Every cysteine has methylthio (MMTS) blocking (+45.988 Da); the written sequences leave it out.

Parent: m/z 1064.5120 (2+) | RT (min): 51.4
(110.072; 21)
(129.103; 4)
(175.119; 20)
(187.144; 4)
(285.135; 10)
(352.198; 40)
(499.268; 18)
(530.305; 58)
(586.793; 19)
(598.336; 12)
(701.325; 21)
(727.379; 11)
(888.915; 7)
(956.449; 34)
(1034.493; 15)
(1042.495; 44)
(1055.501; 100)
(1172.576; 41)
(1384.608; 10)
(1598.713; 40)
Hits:
  TIHFVEGGDAGNREDQINR (high, 90%)
Elemental formula: C88H138N30O32
Precursor error: +0.0 ppm
Explained intensity: 86%
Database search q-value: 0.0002
Source protein: Large ribosomal subunit protein uL30 (RPL7, Q5ZJ56)
Residues: 222-240
Species: Gallus gallus
Observed mass: 2127.009 Da
Order not shown by the fragments: T1-H3, G7-D9, A10-D15, Q16-N18
Identified fragments:
mz,ion
175.119,y1 +R
530.305,y4 +QIN
1172.576,y10
586.793,y10^2
701.325,y13^2 +GGD
888.915,y16^2 +FVE
352.198,b3 +TIH
499.268,b4 +F
598.336,b5 +V
727.379,b6 +E
956.449,b9 +GGD
1598.713,b15
187.144,a2
1055.501,p-H2O^2
285.135,int HF
110.072,Imm-H

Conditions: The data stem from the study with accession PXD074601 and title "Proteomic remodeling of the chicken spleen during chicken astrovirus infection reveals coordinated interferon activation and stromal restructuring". Species of origin: Gallus gallus. Sample conditions: strain: specific-pathogen-free White Leghorn; material: spleen; time: 4 days post-infection. Protease: trypsin. What were the spectra measured on? Q Exactive.